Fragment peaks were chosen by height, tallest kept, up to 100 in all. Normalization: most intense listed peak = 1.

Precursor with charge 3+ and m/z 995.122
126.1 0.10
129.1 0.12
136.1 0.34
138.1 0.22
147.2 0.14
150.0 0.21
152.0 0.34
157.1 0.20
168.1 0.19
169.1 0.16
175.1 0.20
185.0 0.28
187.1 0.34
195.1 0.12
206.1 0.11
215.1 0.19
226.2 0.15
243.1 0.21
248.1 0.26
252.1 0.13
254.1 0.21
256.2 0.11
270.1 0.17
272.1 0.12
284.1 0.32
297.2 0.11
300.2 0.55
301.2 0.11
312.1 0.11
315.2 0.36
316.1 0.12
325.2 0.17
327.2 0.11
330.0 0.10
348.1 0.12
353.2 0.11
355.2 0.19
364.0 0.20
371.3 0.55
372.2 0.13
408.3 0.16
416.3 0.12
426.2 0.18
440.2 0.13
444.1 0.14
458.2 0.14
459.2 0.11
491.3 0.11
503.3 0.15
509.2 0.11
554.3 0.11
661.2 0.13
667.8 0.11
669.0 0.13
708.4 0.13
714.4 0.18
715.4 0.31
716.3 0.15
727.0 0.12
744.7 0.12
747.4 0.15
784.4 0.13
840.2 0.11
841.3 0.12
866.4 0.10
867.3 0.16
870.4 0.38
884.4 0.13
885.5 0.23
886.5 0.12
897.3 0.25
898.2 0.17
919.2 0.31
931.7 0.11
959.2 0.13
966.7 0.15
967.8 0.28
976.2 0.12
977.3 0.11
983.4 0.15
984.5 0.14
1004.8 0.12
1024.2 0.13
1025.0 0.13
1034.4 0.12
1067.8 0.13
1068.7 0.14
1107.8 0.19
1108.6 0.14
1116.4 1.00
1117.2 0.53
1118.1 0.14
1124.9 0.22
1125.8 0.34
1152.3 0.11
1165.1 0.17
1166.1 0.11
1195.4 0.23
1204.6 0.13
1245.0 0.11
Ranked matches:
1. LADVSAPSGGPPPPHS[Phospho]PYSGPPSRGS[Phospho]PVR, unlikely, 20%
2. LADVSAPSGGPPPPHSPYSGPPS[Phospho]RGS[Phospho]PVR, unlikely, 15%
3. LADVS[Phospho]APSGGPPPPHS[Phospho]PYSGPPSRGSPVR, unlikely, 15%
4. LADVS[Phospho]APSGGPPPPHSPYSGPPSRGS[Phospho]PVR, unlikely, 10%
Localization is not certain.
Measured neutral mass: 2982.344 Da
Annotated peaks for the first candidate: 136.1 is imm. Y, 157.1 is a_2 or y_1-H2O, 175.1 is y_1, 185.0 is b_2, 256.2 is y_2-H2O, 300.2 is b_3, 353.2 is y_3-H2O, 371.3 is y_3, 372.2 is y_3 M+1, 440.2 is y_4-H3PO4, 870.4 is y_16-H3PO4^2 or y_15^2, 919.2 is y_17-H3PO4^2 or y_16^2, 1195.4 is b_24^2

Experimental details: Species sampled: Mus musculus. MS used: Orbitrap Fusion Lumos. Fragment m/z values are accurate only to about 0.5.